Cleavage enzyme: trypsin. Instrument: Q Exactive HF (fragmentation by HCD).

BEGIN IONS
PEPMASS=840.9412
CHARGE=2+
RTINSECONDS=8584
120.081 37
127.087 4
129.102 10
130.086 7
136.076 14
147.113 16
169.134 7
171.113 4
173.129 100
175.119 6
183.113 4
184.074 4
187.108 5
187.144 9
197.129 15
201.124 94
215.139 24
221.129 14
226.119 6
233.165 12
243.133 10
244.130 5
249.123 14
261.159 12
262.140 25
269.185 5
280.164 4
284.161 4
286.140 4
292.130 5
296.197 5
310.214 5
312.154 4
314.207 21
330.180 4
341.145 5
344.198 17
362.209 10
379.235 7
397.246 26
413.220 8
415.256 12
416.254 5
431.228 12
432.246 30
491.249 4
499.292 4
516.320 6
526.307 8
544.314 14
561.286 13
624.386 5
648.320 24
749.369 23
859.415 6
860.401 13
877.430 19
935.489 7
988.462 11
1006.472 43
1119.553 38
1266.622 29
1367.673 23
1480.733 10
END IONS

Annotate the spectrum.
147.113,y1+ +K
262.140,y2+ +D
432.246,y4+ +GI
561.286,y5+ +E
648.320,y6+ +S
749.369,y7+ +T
877.430,y8+ +Q
1006.472,y9+ +E
1119.553,y10+ +L
1266.622,y11+ +F
1367.673,y12+ +T
201.124,b2+ +SI
314.207,b3+ +L
415.256,b4+ +T
129.102,y1-H2O+
130.086,y1-NH3+
244.130,y2-H2O+
859.415,y8-H2O+
860.401,y8-NH3+
988.462,y9-H2O+
183.113,b2-H2O+
296.197,b3-H2O+
397.246,b4-H2O+
544.314,b5-H2O+
173.129,a2+
171.113,int GI
187.144,int LT-CO
197.129,int LT-H2O
215.139,int LT
221.129,int TF-CO
233.165,int FL-CO
243.133,int LE
249.123,int TF
261.159,int FL
286.140,int GID
344.198,int LTF-H2O
362.209,int LTF
491.249,int TFLE
120.081,immonium F

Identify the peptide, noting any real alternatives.
SILTFLEQTSEGIDK, 99%

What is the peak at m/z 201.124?
The ion b2+ accounts for m/z 201.124: the first 2 residues (SI), charge 1+.

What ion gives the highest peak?
m/z 173.129 corresponds to a2+, i.e. the first 2 residues (SI), charge 1+, minus CO.

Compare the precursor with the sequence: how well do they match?
Against the calculated m/z of 840.9382, the error is +3.6 ppm.